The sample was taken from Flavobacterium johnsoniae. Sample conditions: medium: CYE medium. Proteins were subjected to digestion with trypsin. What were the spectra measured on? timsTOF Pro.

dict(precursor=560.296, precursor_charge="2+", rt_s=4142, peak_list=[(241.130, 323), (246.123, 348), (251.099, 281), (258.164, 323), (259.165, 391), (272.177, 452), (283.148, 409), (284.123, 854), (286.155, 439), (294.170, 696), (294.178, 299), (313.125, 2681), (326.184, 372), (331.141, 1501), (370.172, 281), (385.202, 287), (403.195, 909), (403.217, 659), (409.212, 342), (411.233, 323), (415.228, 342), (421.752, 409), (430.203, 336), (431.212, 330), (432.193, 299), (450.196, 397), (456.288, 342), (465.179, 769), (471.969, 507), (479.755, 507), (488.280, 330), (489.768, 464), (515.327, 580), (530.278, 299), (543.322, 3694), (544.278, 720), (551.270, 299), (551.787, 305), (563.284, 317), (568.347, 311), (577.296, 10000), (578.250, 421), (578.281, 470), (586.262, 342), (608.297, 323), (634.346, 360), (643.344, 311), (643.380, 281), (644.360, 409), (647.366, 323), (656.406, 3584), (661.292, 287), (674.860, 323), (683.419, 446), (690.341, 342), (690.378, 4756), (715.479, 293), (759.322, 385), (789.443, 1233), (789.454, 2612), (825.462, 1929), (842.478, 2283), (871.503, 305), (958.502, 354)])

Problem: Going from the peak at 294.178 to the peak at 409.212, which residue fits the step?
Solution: The gap equals 115.034 and corresponds to aspartate (D), which has a residue mass of 115.027.

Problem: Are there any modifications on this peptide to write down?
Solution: The answer is no.

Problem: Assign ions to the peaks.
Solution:
m/z 294.178: y(2) +FK
m/z 409.212: y(3) +D
m/z 577.296: y(5) +PA
m/z 690.378: y(6) +I
m/z 789.454: y(7) +V
m/z 331.141: b(3) +GSW
m/z 430.203: b(4) +V
m/z 958.502: y(8)-NH3
m/z 479.755: y(8)-NH3^2+
m/z 313.125: b(3)-H2O
m/z 551.787: parent-NH3^2+
m/z 284.123: internal-PAD
m/z 286.155: internal-WV

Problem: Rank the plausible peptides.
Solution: GSWVIPADFK (very strong, 99%)

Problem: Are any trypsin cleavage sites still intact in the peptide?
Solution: No, none.